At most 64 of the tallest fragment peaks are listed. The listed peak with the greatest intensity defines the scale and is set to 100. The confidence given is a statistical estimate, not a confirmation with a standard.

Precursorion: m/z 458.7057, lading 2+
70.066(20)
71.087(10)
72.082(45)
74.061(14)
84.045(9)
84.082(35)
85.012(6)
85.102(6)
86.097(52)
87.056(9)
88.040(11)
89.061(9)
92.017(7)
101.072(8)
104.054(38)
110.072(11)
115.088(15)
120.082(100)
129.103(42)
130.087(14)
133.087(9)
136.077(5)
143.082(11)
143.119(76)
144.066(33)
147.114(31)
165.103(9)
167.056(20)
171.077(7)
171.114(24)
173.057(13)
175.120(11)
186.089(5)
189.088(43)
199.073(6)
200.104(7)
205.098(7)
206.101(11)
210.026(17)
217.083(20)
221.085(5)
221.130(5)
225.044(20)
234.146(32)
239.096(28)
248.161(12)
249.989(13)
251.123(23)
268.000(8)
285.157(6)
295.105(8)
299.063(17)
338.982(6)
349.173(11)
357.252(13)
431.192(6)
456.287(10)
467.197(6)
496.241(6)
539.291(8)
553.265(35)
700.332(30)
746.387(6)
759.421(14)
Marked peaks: 74.06 (imm. T) | 84.08 (imm. K-NH3) | 88.04 (a1) | 120.08 (imm. F) | 129.10 (y1-H2O) | 130.09 (y1-NH3) | 147.11 (y1) | 189.09 (a2) | 199.07 (b2-H2O) | 217.08 (b2) | 234.15 (y2) | 349.17 (y3) | 467.20 (internal FGFD) | 496.24 (y4) | 553.27 (y5) | 700.33 (y6)
What it could be:
- DTFGFDSK | 99%
Modifications: none; Elemental formula: C41H57N9O15; Precursor error: -0.6 ppm; Order not shown by the fragments: D1-T2

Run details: Enzymatic digestion was performed using trypsin. Instrument = Q Exactive.